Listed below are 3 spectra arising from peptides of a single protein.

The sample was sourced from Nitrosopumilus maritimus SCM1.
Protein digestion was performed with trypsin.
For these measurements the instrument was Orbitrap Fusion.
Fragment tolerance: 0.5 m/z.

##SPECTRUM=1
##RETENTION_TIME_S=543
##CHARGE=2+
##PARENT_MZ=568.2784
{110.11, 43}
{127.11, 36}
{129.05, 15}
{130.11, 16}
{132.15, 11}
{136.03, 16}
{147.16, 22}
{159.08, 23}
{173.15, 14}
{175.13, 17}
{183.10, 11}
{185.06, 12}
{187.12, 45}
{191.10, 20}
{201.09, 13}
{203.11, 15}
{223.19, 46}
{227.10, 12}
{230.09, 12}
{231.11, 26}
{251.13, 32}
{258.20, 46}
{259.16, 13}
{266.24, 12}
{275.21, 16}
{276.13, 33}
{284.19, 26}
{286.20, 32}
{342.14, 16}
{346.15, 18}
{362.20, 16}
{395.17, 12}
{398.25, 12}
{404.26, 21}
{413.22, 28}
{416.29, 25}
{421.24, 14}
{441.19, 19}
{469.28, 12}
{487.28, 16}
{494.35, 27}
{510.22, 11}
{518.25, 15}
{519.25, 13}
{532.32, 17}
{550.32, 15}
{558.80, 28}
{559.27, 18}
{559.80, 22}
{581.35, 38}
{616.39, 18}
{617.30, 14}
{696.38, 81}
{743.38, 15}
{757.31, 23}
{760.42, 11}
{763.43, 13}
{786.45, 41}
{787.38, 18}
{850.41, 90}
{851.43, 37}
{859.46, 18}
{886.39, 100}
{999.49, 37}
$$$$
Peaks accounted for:
147.16,y1 +K
416.29,y4 +PTA
487.28,y5 +A
616.39,y6 +E
763.43,y7 +M(+15.99)
850.41,y8 +S
286.20,b2 +VW
129.05,y1-H2O
130.11,y1-NH3
201.09,y2-NH3
398.25,y4-H2O
469.28,y5-H2O
258.20,a2
559.27,p-H2O++
159.08,Imm-W
851.43,y8 M+1
Ranking: {"VWSM(+15.99)EAPTAK": 0.99}

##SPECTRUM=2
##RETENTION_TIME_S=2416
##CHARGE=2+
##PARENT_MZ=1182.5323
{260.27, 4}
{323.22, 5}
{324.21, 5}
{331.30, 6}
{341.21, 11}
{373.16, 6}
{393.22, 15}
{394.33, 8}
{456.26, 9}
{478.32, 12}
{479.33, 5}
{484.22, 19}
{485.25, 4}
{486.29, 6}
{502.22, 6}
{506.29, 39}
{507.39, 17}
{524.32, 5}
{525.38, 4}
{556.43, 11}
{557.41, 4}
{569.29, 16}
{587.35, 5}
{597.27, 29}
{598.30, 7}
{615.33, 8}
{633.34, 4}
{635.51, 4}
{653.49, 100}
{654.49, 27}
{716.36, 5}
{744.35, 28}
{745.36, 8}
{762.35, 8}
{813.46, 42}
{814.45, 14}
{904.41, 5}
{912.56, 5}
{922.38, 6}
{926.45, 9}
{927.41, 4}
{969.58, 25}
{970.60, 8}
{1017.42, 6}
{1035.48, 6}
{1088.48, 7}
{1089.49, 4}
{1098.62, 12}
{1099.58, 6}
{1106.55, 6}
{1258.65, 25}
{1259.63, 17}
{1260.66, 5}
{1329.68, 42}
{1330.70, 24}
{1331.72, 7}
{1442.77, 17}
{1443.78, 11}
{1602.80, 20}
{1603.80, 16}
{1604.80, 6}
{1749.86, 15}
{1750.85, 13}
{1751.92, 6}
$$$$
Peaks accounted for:
260.27,y2 +IK
331.30,y3 +A
556.43,y5 +PQ
653.49,y6 +P
813.46,y7 +C(+57.02)
912.56,y8 +V
969.58,y9 +G
1098.62,y10 +E
1258.65,y11 +C(+57.02)
1329.68,y12 +A
1442.77,y13 +L
1602.80,y14 +C(+57.02)
1749.86,y15 +F
502.22,b4
615.33,b5 +I
762.35,b6 +F
922.38,b7 +C(+57.02)
1035.48,b8 +L
1106.55,b9 +A
635.51,y6-H2O
484.22,b4-H2O
597.27,b5-H2O
744.35,b6-H2O
904.41,b7-H2O
1017.42,b8-H2O
1088.48,b9-H2O
587.35,a5
485.25,b4-H2O M+1
557.41,y5 M+1
654.49,y6 M+1
814.45,y7 M+1
970.60,y9 M+1
1099.58,y10 M+1
1259.63,y11 M+1
1330.70,y12 M+1
1443.78,y13 M+1
1603.80,y14 M+1
1750.85,y15 M+1
Ranking: {"EPDC(+57.02)IFC(+57.02)LAC(+57.02)EGVC(+57.02)PPQAIK": 0.99}

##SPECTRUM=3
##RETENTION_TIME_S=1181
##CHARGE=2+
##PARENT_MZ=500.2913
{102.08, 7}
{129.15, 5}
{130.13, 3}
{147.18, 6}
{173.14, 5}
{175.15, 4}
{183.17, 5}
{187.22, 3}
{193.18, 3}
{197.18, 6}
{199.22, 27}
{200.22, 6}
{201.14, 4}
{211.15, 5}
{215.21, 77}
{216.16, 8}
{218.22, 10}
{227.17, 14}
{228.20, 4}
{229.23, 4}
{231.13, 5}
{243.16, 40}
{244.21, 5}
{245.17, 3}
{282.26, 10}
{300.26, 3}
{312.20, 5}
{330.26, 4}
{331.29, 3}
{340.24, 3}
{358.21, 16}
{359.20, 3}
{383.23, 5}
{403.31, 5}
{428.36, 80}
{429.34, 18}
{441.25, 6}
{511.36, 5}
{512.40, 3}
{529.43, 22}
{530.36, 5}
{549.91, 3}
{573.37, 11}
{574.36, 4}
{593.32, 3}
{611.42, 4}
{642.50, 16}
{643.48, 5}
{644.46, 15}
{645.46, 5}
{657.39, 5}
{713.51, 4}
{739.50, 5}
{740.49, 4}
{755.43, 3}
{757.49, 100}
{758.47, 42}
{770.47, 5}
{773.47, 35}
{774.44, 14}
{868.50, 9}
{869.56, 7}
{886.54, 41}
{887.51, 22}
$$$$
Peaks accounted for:
147.18,y1 +K
218.22,y2 +A
331.29,y3 +L
428.36,y4 +P
529.43,y5 +T
642.50,y6 +L
757.49,y7 +D
886.54,y8 +E
243.16,b2 +LE
358.21,b3 +D
129.15,y1-H2O
511.36,y5-H2O
739.50,y7-H2O
868.50,y8-H2O
340.24,b3-H2O
215.21,a2
330.26,a3
359.20,b3 M+1
429.34,y4 M+1
530.36,y5 M+1
643.48,y6 M+1
758.47,y7 M+1
887.51,y8 M+1
Ranking: {"LEDLTPLAK": 0.99}

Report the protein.
4Fe-4S ferredoxin iron-sulfur binding domain protein (Nmar_0443, A9A5E0).

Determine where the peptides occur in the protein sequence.
VWSMEAPTAK (9-18), LEDLTPLAK (165-173), EPDCIFCLACEGVCPPQAIK (291-310).

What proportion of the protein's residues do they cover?
Of the 315 residues in the protein, the peptides cover 39, or 12%.